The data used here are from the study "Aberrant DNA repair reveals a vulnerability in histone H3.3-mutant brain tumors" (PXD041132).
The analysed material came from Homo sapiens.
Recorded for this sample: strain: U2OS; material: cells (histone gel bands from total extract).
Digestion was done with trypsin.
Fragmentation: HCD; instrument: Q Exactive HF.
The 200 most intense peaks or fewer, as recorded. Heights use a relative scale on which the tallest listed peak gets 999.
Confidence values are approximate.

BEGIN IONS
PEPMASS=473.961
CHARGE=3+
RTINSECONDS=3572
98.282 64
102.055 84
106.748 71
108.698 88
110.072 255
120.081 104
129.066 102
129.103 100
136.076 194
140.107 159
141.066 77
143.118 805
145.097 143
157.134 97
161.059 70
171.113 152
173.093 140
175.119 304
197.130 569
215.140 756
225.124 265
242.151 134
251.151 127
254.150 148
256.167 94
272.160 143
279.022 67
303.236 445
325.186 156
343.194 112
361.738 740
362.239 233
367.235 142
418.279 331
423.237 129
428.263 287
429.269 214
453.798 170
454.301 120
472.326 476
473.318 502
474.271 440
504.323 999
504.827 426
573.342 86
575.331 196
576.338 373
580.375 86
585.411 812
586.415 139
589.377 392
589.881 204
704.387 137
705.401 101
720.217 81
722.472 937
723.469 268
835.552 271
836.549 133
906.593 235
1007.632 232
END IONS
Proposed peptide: ELGITALHIK[Propionyl]LR (probable)
Mods: propionylation on K10 | Calculated mass: 1418.8609 Da | Protein match: Small ribosomal subunit protein uS11 (RPS14, P62263) | Stretches of unproven order: E1-L2, G3-I4, K10-L11
Matched peaks: 504.323 (y8++), 722.472 (y5), 585.411 (y4), 143.118 (LG-CO internal), 215.140 (a2), 361.738 (y5++), 472.326 (y3), 504.827 (y8++ M+1), 589.377 (y10++), 418.279 (y6++), 175.119 (y1), 835.552 (y6), 723.469 (y5 M+1), 225.124 (b2-H2O), 110.072 (H immonium), 906.593 (y7), 362.239 (y5++ M+1), 1007.632 (y8), 589.881 (y10++ M+1), 453.798 (y7++), 171.113 (LG internal), 145.097 (TA-CO internal), 272.160 (a3), 173.093 (TA internal), 586.415 (y4 M+1), 836.549 (y6 M+1), 423.237 (TALH internal), 251.151 (LH internal), 454.301 (y7++ M+1), 580.375 (y10-H2O++), 102.055 (a1)